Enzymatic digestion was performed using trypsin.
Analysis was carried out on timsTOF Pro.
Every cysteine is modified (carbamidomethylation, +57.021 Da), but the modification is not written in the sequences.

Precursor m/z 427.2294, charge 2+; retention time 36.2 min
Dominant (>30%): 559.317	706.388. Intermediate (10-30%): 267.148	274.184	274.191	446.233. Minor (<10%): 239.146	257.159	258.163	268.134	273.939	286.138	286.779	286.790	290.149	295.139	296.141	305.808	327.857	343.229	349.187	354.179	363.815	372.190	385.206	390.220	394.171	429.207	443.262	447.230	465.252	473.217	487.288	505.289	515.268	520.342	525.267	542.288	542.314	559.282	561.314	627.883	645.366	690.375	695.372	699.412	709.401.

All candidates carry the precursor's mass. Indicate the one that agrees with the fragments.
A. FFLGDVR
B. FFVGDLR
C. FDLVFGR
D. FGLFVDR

Option A, FFLGDVR.

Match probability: 99%
Peak assignments: y2 at 274.191; y4 at 446.233; y5 at 559.317; y6 at 706.388; b2 at 295.139; b4 at 465.252; y2-NH3 at 257.159; y3-NH3 at 372.190; y4-NH3 at 429.207; y5-NH3 at 542.288; b3-H2O at 390.220; a2 at 267.148; int LGD at 286.138; int LGDV at 385.206